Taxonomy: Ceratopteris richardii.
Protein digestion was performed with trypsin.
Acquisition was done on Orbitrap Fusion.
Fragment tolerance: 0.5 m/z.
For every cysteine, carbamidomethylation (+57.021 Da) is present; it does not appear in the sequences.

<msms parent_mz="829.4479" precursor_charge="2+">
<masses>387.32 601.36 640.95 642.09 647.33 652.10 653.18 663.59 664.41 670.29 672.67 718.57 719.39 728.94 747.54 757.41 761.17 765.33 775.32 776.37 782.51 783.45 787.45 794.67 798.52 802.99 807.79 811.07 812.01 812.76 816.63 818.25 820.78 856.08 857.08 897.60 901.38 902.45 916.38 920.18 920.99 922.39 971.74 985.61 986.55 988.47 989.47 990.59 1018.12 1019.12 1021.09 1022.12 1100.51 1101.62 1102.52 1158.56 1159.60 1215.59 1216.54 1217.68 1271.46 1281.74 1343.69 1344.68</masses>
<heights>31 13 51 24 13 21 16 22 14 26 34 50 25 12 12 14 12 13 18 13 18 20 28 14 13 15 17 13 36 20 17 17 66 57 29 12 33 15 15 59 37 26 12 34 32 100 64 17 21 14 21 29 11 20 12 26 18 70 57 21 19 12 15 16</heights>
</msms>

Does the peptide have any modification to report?
None to report.

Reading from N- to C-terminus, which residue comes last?
R = arginine.

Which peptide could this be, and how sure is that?
SGGIQGGISNGETIVLR (99%)

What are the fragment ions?
387.32 -> y3 +VLR, 601.36 -> y5 +TI, 787.45 -> y7 +GE, 901.38 -> y8 +N, 988.47 -> y9 +S, 1101.62 -> y10 +I, 1158.56 -> y11 +G, 1215.59 -> y12 +G, 1343.69 -> y13 +Q, 672.67 -> y13^2, 728.94 -> y14^2 +I, 670.29 -> b8, 1271.46 -> b14, 757.41 -> b9 or y15^2, 820.78 -> prec-H2O^2, 902.45 -> y8 13C, 989.47 -> y9 13C, 1102.52 -> y10 13C, 1159.60 -> y11 13C, 1216.54 -> y12 13C, 1344.68 -> y13 13C